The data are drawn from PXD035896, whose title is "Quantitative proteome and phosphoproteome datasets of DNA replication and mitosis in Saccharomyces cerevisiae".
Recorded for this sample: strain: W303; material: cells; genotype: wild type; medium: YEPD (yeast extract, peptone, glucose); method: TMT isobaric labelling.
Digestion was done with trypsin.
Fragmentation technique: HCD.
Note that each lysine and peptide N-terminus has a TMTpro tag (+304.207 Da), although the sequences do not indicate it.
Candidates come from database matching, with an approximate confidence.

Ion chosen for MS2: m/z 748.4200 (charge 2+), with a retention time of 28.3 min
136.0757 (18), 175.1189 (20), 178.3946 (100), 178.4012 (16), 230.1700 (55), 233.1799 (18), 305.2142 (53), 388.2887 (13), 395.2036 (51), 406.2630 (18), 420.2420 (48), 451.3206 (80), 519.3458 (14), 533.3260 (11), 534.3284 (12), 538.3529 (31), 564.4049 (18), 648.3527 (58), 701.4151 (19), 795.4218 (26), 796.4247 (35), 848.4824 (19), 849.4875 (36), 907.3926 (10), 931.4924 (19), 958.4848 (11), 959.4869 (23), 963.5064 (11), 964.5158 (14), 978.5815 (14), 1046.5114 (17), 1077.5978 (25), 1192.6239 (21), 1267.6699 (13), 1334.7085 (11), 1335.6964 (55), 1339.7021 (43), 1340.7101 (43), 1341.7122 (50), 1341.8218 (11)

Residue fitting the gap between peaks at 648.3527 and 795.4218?
The spacing comes out at 147.0691. That corresponds to phenylalanine (F), residue mass 147.0684.

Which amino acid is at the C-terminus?
That is lysine (K).

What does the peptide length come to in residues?
A total of 7 residues.

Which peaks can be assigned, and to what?
y1 +K 451.3206
y2 +S 538.3529
y3 +Y 701.4151
y4 +F 848.4824
y5 +D 963.5064
b1 +D 420.2420
b2 +I 533.3260
b3 +D 648.3527
b4 +F 795.4218
b5 +Y 958.4848
imm Y 136.0757
cleaved tag 305.2142

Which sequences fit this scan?
DIDFYSK
Match confidence: 99%

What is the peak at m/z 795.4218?
The peak at m/z 795.4218 is b4: the first 4 residues (DIDF), charge 1+.